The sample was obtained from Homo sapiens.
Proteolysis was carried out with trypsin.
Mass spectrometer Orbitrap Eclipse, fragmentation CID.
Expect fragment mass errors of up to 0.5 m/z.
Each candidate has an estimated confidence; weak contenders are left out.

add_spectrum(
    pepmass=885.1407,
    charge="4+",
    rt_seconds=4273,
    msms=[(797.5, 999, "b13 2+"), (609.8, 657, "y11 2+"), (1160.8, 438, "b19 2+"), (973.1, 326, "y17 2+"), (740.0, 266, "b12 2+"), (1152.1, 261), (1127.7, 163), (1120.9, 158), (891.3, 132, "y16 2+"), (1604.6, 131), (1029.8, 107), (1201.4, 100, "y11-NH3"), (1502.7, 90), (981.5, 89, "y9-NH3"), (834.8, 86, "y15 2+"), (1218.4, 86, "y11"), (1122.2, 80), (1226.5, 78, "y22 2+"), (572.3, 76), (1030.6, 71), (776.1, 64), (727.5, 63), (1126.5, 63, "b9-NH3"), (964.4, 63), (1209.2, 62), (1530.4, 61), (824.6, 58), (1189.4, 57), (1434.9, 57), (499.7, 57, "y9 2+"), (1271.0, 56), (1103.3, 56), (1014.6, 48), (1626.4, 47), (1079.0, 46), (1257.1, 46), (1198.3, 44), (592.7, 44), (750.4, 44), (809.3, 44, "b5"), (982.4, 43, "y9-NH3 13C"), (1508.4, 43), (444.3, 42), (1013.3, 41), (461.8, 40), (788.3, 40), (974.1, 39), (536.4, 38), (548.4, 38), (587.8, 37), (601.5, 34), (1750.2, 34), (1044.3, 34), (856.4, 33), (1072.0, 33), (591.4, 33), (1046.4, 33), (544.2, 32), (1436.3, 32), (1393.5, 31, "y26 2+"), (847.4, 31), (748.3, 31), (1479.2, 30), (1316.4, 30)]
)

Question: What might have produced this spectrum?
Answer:
1) [TMTpro]-RGAYGGGYGGYDDYNGYNDGYGFGSDRFGR (99%)

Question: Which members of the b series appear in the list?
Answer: b5, b12, b13 and b19.

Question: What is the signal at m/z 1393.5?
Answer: For m/z 1393.5, the assignment is y26 2+: the last 26 residues (GGGYGGYDDYNGYNDGYGFGSDRFGR), charge 2+.

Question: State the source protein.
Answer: Heterogeneous nuclear ribonucleoprotein H (HNRNPH1, P31943), residues 233 to 262.